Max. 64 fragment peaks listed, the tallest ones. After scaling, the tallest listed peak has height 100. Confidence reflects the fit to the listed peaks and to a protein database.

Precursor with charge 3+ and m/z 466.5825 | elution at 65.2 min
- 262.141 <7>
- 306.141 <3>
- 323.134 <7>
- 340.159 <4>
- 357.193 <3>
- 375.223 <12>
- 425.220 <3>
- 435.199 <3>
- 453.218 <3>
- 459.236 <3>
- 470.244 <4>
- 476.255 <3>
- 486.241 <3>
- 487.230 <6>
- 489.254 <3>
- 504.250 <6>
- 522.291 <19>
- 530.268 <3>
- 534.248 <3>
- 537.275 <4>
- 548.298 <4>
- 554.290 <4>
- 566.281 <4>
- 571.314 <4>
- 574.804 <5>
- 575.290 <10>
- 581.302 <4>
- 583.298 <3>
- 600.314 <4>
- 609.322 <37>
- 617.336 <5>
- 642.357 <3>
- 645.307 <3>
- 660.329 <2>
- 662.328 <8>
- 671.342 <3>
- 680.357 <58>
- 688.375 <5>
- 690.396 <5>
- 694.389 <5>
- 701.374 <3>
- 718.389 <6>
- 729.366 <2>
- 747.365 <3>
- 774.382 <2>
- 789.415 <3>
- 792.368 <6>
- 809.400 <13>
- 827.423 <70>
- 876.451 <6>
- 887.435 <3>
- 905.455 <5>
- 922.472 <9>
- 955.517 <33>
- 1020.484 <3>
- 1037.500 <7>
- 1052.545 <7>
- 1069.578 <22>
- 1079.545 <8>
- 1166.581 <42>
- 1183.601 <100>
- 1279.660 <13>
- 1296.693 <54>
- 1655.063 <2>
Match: TLNNKFASFIDK
Certainty: 0.99
Other contenders: none
Calculated monoisotopic mass: 1396.7351 Da
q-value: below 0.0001
Observed mass: 1396.726 Da
Order taken from the database: D11-K12
Assignments:
- 262.141 <7> y2
- 306.141 <3> int. FAS
- 323.134 <7> unknown
- 340.159 <4> unknown
- 357.193 <3> y9^3+
- 375.223 <12> y3
- 425.220 <3> b4-H2O
- 435.199 <3> unknown
- 453.218 <3> unknown
- 459.236 <3> unknown
- 470.244 <4> unknown
- 476.255 <3> unknown
- 486.241 <3> unknown
- 487.230 <6> unknown
- 489.254 <3> unknown
- 504.250 <6> int. NNKF
- 522.291 <19> y4
- 530.268 <3> unknown
- 534.248 <3> unknown
- 537.275 <4> unknown
- 548.298 <4> unknown
- 554.290 <4> b5-NH3
- 566.281 <4> unknown
- 571.314 <4> b5
- 574.804 <5> unknown
- 575.290 <10> unknown
- 581.302 <4> unknown
- 583.298 <3> y10-H2O^2+
- 600.314 <4> unknown
- 609.322 <37> y5
- 617.336 <5> unknown
- 642.357 <3> unknown
- 645.307 <3> unknown
- 660.329 <2> unknown
- 662.328 <8> unknown
- 671.342 <3> unknown
- 680.357 <58> y6
- 688.375 <5> unknown
- 690.396 <5> unknown
- 694.389 <5> unknown
- 701.374 <3> unknown
- 718.389 <6> b6
- 729.366 <2> unknown
- 747.365 <3> unknown
- 774.382 <2> unknown
- 789.415 <3> b7
- 792.368 <6> unknown
- 809.400 <13> y7-H2O
- 827.423 <70> y7
- 876.451 <6> b8
- 887.435 <3> unknown
- 905.455 <5> unknown
- 922.472 <9> unknown
- 955.517 <33> y8
- 1020.484 <3> unknown
- 1037.500 <7> unknown
- 1052.545 <7> y9-NH3
- 1069.578 <22> y9
- 1079.545 <8> unknown
- 1166.581 <42> y10-NH3
- 1183.601 <100> y10
- 1279.660 <13> y11-NH3
- 1296.693 <54> y11
- 1655.063 <2> unknown

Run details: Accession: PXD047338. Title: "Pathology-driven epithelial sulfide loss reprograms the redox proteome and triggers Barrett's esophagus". Species sampled: Homo sapiens. Sample details: material: esophageal biopsy. The protein sample was treated with trypsin for digestion. Recorded on timsTOF Pro 2.